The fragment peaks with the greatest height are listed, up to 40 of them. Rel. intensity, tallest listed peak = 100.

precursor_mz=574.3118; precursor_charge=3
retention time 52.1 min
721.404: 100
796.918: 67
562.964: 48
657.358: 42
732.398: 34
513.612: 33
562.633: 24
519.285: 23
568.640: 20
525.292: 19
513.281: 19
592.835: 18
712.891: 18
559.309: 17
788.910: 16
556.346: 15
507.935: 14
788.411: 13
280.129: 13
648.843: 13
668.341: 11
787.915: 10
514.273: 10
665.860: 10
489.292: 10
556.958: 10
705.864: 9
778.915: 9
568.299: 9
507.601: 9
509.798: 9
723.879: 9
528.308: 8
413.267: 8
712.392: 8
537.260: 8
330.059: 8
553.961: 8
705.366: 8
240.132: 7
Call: KEKARVITEEEKNF - 0.99
Mods: none
Theoretical neutral mass: 1719.9155 Da
Precursor error: -1.1 ppm
Matched intensity: 57%
Bond coverage: 8 of 13
Source protein: Large ribosomal subunit protein eL13 (RPL13, P26373)
Residues: 163-176
Protein's organism: Homo sapiens
Stretches of unproven order: A4-I7, T8-E9, N13-F14
Peaks accounted for:
m/z 280.129: y2+
m/z 537.260: y4+
m/z 668.341: y11++
m/z 732.398: y12++
m/z 796.918: y13++
m/z 413.267: b7++
m/z 528.308: b9++
m/z 592.835: b10++
m/z 657.358: b11++
m/z 721.404: b12++
m/z 723.879: y12-NH3++
m/z 787.915: y13-H2O++
m/z 788.411: y13-NH3++
m/z 240.132: b2-H2O+
m/z 648.843: b11-NH3++
m/z 712.392: b12-H2O++
m/z 712.891: b12-NH3++
m/z 568.640: precursor-NH3+++
m/z 788.910: y13-NH3++ iso1

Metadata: The sample originates from Homo sapiens. Sample conditions: material: peripheral blood mononuclear cells; clinical group: acute myeloid leukemia; extract: HLA-bound peptides (immunoprecipitation). A protease was not used on the sample before the peptides were measured. Precursors were fragmented using CID.